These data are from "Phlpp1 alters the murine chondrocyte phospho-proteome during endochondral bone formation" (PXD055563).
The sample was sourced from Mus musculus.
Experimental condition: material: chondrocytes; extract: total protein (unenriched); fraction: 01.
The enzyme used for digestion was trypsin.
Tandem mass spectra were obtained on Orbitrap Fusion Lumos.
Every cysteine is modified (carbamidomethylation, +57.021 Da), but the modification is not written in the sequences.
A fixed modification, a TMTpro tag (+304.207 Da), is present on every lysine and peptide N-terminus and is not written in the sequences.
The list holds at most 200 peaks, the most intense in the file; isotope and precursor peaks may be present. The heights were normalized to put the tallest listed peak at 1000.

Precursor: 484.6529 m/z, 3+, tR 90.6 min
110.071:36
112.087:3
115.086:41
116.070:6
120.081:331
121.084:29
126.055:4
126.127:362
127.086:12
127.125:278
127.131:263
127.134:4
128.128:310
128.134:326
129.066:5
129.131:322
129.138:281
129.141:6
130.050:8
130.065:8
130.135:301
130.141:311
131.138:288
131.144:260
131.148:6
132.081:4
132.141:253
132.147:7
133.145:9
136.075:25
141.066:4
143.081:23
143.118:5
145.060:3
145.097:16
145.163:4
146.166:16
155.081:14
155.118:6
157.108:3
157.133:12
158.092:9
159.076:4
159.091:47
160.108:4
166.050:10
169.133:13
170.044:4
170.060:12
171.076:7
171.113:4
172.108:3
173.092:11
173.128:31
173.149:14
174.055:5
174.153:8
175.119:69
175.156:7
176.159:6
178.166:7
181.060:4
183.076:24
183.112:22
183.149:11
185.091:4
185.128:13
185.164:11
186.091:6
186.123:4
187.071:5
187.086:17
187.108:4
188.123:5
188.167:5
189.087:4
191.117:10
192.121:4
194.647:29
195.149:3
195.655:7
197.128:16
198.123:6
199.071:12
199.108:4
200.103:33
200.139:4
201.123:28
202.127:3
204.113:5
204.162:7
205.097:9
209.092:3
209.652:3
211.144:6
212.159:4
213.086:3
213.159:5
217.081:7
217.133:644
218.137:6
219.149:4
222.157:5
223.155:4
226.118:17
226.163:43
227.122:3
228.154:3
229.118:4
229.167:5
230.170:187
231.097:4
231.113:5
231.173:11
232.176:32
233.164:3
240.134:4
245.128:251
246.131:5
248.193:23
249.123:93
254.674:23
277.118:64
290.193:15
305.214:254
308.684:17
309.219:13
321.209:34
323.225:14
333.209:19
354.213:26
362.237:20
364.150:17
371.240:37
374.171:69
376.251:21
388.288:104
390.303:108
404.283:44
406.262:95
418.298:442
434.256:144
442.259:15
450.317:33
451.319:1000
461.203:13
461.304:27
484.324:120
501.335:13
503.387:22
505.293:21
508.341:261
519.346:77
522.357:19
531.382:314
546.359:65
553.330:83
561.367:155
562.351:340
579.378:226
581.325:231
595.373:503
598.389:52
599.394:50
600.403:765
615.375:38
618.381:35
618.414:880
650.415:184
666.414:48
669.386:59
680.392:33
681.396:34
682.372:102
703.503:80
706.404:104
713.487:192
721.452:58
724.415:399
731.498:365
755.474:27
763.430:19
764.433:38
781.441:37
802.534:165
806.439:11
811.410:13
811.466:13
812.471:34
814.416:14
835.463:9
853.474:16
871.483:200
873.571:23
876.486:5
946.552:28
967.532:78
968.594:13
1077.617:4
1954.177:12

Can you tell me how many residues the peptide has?
It has 8 residues.

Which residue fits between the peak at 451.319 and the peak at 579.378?
A gap of 128.059 fits glutamine (Q), residue mass 128.059.

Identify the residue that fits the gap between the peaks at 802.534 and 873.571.
The spacing comes out at 71.037. That corresponds to alanine (A), residue mass 71.037.

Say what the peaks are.
451.319 = y1 +K; 226.163 = y1^2; 579.378 = y2 +Q; 290.193 = y2^2; 650.415 = y3 +A; 721.452 = y4 +A; 418.298 = b1 +L; 531.382 = b2 +I; 618.414 = b3 +S; 731.498 = b4 +L; 802.534 = b5 +A; 873.571 = b6 +A; 561.367 = y2-H2O; 562.351 = y2-NH3; 600.403 = b3-H2O; 713.487 = b4-H2O; 390.303 = a1; 503.387 = a2; 703.503 = a4; 115.086 = AA-CO internal; 143.081 = AA internal; 157.133 = LA-CO internal; 172.108 = AQ-CO internal; 173.128 = IS-CO internal; 183.112 = IS-H2O internal; 185.128 = LA internal; 200.103 = AQ internal; 201.123 = IS internal; 305.214 = cleaved tag; 126.127 = tag reporter; 127.125 = tag reporter; 127.131 = tag reporter; 127.134 = tag reporter; 128.128 = tag reporter; 128.134 = tag reporter; 129.131 = tag reporter; 129.138 = tag reporter; 129.141 = tag reporter; 130.135 = tag reporter; 130.141 = tag reporter; 131.138 = tag reporter; 131.144 = tag reporter; 131.148 = tag reporter; 132.141 = tag reporter; 132.147 = tag reporter; 133.145 = tag reporter; 202.127 = IS internal 13C

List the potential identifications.
LISLAAQK
Conf.: 99%

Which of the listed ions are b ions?
b1, b2, b3, b4, b5 and b6.